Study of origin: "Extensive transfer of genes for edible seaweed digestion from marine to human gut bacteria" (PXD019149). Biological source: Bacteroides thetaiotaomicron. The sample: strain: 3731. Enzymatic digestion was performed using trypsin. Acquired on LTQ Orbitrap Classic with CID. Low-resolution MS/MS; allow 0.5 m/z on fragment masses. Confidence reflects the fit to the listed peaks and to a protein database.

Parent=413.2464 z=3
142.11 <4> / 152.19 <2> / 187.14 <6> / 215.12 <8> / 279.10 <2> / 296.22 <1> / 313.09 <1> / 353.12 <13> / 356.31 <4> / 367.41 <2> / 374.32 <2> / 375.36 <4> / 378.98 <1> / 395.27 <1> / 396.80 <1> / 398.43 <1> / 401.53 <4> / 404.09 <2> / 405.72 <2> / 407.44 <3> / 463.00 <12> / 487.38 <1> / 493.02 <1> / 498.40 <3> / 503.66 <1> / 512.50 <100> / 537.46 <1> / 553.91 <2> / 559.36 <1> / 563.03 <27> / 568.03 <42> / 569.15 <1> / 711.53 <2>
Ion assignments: 215.12 [b2], 405.72 [y8^2+], 407.44 [precursor-H2O^3+], 463.00 [y9^2+], 512.50 [y10^2+], 563.03 [y11^2+]
First choice: LTVNVSHLGLGK [99%]
Chemical formula: C55H96N16O16
Error: -1.3 ppm
Backbone bonds with an ion: 4 of 11
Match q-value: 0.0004
Taxon: Bacteroides thetaiotaomicron
Observed mass: 1236.717 Da